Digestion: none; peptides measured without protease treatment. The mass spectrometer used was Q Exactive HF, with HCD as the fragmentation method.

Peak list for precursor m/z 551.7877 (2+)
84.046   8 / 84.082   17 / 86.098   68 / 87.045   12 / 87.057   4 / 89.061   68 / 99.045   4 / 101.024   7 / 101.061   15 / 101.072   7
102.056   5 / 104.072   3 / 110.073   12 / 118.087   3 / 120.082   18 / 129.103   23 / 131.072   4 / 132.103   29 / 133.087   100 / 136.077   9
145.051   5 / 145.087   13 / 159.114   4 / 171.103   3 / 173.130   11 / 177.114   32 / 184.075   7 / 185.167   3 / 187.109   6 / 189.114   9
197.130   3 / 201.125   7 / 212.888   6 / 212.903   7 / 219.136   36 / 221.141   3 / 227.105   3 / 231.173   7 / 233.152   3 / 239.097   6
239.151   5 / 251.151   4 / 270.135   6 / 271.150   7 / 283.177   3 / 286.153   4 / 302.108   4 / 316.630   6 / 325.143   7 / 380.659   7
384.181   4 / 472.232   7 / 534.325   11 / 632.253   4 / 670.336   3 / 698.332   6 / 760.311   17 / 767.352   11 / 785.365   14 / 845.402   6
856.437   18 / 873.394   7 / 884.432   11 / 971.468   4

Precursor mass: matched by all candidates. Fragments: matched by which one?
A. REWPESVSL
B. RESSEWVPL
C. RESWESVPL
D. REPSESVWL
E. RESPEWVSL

A = REWPESVSL.

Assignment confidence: 99%
Fragment matches:
84.046: E-H2O immonium
86.098: L/I immonium
102.056: E immonium
132.103: y1
201.125: y2-H2O
219.136: y2
286.153: b2
384.181: b6-H2O++
472.232: b3
670.336: a5
698.332: b5
767.352: b6-H2O
785.365: b6
856.437: a7
884.432: b7
971.468: b8